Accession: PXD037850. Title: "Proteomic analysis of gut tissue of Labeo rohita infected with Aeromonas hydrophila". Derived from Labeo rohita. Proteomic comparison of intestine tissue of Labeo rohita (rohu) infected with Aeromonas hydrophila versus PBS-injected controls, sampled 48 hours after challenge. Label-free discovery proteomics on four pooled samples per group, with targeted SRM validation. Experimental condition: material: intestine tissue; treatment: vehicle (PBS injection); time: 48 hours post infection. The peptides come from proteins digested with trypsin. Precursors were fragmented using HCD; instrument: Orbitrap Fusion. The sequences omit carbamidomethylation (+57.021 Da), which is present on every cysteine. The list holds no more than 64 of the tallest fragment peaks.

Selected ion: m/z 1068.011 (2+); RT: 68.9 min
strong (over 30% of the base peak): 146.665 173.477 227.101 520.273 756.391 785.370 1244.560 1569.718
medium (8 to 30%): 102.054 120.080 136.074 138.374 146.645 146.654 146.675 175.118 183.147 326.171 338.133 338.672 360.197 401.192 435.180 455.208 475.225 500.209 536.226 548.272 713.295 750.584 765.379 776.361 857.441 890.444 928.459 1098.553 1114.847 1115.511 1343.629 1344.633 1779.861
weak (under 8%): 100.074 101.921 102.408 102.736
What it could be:
* EPEPLPEVEEETPAIDANR (prob. 99%)
Formula: C91H143N23O36
Backbone bonds with an ion: 11 of 18
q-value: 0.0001
Source protein: Serum deprivation-response-like protein (ROHU_015593, A0A498NNQ1)
Location: 195-213
Taxon: Labeo rohita
Observed mass: 2134.007 Da
Residues the ladder does not order: E1-P2, P4-L5, P6-E7, P13-I15, A17-N18
Labelled peaks:
102.054,a1
175.118,y1
227.101,b2
326.171,internal PEV
338.133,b3-H2O
360.197,y3
435.180,b4-H2O
455.208,internal PEVE
475.225,y4
548.272,b5-H2O
713.295,internal PEVEEE
756.391,y7
776.361,y14-H2O++
785.370,y14++
857.441,y8
890.444,y16++
1115.511,y10
1244.560,y11
1343.629,y12
1344.633,y12 isotope
1569.718,y14
1779.861,y16